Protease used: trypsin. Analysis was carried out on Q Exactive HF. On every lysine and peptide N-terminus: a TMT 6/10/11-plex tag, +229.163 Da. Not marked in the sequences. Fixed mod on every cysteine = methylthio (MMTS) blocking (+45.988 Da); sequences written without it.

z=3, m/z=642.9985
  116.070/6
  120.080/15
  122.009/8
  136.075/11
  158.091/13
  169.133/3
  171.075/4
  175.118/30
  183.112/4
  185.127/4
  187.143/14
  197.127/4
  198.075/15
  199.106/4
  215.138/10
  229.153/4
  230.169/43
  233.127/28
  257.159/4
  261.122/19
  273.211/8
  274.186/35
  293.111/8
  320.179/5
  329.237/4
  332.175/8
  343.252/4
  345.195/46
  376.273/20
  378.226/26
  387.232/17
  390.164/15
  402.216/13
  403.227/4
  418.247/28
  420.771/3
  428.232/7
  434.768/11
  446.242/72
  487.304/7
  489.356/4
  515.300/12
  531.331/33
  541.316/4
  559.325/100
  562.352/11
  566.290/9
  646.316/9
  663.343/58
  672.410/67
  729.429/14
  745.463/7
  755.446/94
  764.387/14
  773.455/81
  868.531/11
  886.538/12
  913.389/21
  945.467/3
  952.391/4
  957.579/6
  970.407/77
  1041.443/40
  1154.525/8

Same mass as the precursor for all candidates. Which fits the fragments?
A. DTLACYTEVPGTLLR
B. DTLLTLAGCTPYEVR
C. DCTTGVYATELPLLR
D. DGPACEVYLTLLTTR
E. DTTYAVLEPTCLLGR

DTLLTLAGCTPYEVR, option B. The b and y ions that match come to 4 for A, 18 for B, 2 for C, 3 for D and 3 for E.

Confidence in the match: 99%
Peaks accounted for: 136.075 [imm(Y)] | 158.091 [y1-NH3] | 175.118 [y1] | 185.127 [internal-LA] | 187.143 [internal-TL-CO] | 197.127 [internal-TL-H2O] | 199.106 [internal-TP] | 215.138 [internal-TL] | 230.169 [cleaved tag] | 233.127 [internal-PY-CO] | 257.159 [y2-NH3] | 261.122 [internal-PY] | 274.186 [y2] | 293.111 [internal-YE] | 332.175 [y5^2] | 345.195 [b1] | 390.164 [internal-PYE] | 403.227 [y3] | 418.247 [a2] | 428.232 [b2-H2O] | 446.242 [b2] | 531.331 [a3] | 541.316 [b3-H2O] | 559.325 [b3] | 566.290 [y4] | 646.316 [y5-NH3] | 663.343 [y5] | 672.410 [b4] | 745.463 [a5] | 755.446 [b5-H2O] | 764.387 [y6] | 773.455 [b5] | 868.531 [b6-H2O] | 886.538 [b6] | 913.389 [y7] | 952.391 [y8-H2O] | 957.579 [b7] | 970.407 [y8] | 1041.443 [y9] | 1154.525 [y10]